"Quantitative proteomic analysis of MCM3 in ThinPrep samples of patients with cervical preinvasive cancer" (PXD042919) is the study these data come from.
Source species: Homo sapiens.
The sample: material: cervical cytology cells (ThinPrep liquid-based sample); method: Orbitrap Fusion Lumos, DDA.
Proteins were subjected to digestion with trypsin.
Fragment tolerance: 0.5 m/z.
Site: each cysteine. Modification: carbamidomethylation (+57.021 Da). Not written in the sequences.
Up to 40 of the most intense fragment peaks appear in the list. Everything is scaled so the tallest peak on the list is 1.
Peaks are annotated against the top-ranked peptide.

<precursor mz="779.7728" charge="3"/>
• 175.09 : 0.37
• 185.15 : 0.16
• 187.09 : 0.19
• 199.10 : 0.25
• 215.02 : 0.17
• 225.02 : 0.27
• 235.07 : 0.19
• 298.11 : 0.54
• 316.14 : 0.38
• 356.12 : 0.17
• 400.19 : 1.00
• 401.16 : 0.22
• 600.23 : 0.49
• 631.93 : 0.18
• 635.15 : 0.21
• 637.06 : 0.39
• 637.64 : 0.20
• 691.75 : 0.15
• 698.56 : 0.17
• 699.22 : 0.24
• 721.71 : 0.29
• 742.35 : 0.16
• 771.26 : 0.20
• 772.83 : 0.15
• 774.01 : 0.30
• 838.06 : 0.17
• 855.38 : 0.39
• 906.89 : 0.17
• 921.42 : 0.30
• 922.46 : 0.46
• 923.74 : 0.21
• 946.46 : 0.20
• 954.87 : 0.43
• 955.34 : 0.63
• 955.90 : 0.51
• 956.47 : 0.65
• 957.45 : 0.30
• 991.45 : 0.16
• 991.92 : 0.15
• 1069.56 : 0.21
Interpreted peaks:
y1 +R	175.09
y3 +PK	400.19
y9	956.47
y10 +L	1069.56
y15++	838.06
y16++ +H	906.89
y17++ +P	955.34
y17+++	637.06
b3 +ESV	316.14
b4++ +L	215.02
b12++	691.75
b13++ +T	742.35
b20+++	721.71
b2-H2O	199.10
b3-H2O	298.11
y14-NH3++ or y14-H2O++	772.83
y8 or b16++	855.38
y17-NH3++ or y17-H2O++	946.46
precursor-H2O+++	774.01
y3 isotope	401.16
y9 isotope	957.45
Top hit: ESVLPHLQVQHLTGGLIDPKR
Confidence: fairly high
Error: +0.0 ppm
Source protein: Envoplakin (EVPL, Q92817)
Taxon: Homo sapiens
Observed mass: 2336.297 Da
Residues the ladder does not order: E1-V3, L7-H11, G14-D18, P19-K20